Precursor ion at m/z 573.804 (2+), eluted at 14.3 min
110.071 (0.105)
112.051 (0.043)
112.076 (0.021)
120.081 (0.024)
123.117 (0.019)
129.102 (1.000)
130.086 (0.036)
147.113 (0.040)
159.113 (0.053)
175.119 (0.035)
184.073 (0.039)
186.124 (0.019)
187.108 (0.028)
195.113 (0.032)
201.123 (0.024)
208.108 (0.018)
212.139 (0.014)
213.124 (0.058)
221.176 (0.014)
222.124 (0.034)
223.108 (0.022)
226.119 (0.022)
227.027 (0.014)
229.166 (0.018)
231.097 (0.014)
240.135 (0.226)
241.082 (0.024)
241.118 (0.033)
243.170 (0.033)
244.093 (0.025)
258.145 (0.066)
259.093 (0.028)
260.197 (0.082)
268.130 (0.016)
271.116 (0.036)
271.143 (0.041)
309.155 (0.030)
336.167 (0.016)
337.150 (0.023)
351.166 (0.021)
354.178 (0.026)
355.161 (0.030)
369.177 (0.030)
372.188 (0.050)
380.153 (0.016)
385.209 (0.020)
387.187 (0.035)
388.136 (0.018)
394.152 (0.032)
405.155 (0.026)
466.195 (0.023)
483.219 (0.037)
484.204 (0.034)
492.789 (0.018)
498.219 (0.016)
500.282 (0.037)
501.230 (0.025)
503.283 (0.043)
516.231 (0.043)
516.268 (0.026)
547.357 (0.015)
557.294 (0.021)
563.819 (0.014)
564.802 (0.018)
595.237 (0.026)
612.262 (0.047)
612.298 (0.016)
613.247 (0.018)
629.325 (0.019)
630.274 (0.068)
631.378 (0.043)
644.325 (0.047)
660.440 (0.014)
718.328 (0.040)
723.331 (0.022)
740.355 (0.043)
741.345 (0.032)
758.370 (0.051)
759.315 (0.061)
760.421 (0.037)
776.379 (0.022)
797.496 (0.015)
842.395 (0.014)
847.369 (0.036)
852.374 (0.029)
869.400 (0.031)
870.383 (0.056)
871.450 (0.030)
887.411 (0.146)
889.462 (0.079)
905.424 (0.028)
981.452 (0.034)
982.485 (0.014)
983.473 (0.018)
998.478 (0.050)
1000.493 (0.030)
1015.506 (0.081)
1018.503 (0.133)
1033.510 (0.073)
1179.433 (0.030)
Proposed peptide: KEEEKNEKL (99%)
Theoretical neutral mass: 1145.5928 Da
Intensity explained: 36%
Bonds covered: 8 of 8
Interpreted peaks: b(2)-18 (240.135); b(2)-17 (241.118); y(2)-17 (243.170); b(2) (258.145); y(2) (260.197); int(EKN-18) (354.178); b(3)-18 (369.177); int(EKN) (372.188); b(3) (387.187); int(EEE) (388.136); b(4)-18 (498.219); int(KNEK) (500.282); int(EEKN) (501.230); y(4) (503.283); b(4) (516.231); precursor-18^2 (564.802); y(5) (631.378); b(5) (644.325); b(6)-18 (740.355); b(6)-17 (741.345); b(6) (758.370); y(6) (760.421); b(7)-18 (869.400); b(7)-17 (870.383); y(7)-18 (871.450); b(7) (887.411); y(7) (889.462); b(8)-17 (998.478); y(8)-18 (1000.493); b(8) (1015.506); y(8) (1018.503)

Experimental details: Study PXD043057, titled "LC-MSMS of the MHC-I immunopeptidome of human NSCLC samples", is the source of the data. The biological material was derived from Homo sapiens. Take into account that no protease digestion was applied to these peptides. The mass spectrometer used for acquisition was orbitrap.